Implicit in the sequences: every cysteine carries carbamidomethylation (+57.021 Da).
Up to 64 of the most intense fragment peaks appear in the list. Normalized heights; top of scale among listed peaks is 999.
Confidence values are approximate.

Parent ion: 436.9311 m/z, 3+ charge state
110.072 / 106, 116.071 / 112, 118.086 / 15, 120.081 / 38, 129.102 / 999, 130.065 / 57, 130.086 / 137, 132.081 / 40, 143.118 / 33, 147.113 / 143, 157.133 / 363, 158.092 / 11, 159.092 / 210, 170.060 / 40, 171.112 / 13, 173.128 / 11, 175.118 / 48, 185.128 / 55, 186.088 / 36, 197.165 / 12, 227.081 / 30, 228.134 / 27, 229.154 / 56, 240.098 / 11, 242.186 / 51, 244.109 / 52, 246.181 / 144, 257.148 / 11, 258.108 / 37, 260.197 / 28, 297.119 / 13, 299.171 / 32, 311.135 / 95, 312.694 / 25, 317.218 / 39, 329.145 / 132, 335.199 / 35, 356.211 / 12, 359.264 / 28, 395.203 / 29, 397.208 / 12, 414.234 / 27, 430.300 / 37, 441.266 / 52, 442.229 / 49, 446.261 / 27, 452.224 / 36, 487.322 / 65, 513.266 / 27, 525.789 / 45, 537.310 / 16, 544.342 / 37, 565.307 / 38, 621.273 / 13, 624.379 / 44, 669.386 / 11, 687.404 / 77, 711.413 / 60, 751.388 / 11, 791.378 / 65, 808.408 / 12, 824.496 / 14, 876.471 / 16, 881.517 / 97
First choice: IKWGLSHGIGLK
Estimated confidence: 99%
Formula: C62H101N17O14
Share of listed intensity explained: 52%
Bond coverage: 10 of 11
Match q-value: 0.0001
Fragment matches:
- 129.102: y1-H2O
- 159.092: W immonium
- 147.113: y1
- 130.086: y1-NH3
- 110.072: H immonium
- 881.517: y9
- 487.322: y5
- 711.413: y7
- 441.266: y9(2+)
- 242.186: b2
- 525.789: y10-NH3(2+)
- 624.379: y6
- 317.218: y3
- 430.300: y4
- 395.203: internal GLSH
- 260.197: y2
- 228.134: internal GIG
- 312.694: y6(2+)
- 824.496: y8
- 356.211: y7(2+)

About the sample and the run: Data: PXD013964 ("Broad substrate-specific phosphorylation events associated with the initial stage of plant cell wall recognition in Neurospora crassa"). Sample: Neurospora crassa. Sample conditions: strain: FGSC 2489; genotype: wild type; medium: Vogel's salts, pre-grown on 2% sucrose; treatment: glucomannodextrins; dose: 2 mM; time: 2 minute. Proteins were subjected to digestion with trypsin. Instrument used: Q Exactive.